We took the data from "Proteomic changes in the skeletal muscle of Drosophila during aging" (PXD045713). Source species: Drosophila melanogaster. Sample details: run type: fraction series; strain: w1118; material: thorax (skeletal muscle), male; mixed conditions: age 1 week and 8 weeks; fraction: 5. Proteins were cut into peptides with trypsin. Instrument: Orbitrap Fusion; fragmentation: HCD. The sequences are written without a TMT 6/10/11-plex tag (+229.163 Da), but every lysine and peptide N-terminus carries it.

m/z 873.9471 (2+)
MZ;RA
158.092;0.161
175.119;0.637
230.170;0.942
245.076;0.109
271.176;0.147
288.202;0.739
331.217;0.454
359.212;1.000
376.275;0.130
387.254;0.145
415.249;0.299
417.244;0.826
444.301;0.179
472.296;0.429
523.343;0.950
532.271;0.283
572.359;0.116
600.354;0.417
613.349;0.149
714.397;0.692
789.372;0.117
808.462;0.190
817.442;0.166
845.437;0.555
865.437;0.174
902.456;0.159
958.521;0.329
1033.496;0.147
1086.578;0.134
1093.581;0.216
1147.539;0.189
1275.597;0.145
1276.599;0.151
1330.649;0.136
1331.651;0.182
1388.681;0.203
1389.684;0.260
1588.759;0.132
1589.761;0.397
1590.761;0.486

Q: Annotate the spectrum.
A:
y1 +R 175.119
y2 +L 288.202
y3 +E 417.244
y4 +D 532.271
y6 +QE 789.372
y7 +L 902.456
y8 +M 1033.496
y9 +N 1147.539
y10 +Q 1275.597
y11 +L 1388.681
b1 +E 359.212
b2 +L 472.296
b3 +Q 600.354
b4 +N 714.397
b5 +M 845.437
b6 +L 958.521
b7 +Q 1086.578
b9 +ED 1330.649
y1-NH3 158.092
y2-NH3 271.176
a1 331.217
a2 444.301
a3 572.359
a5 817.442
parent-NH3^2 865.437
ED internal 245.076
whole tag 230.170
y10 isotope 1276.599
b9 isotope 1331.651
y11 isotope 1389.684

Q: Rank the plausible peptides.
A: ELQNMLQEDELR 99%

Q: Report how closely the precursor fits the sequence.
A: Error in ppm: -1.4 (calculated m/z 873.9483).

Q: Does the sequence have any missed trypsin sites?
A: The peptide contains none.

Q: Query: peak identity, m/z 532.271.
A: It is y4 at m/z 532.271: the last 4 residues (DELR), charge 1+.

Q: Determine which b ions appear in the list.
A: b1, b2, b3, b4, b5, b6, b7 and b9.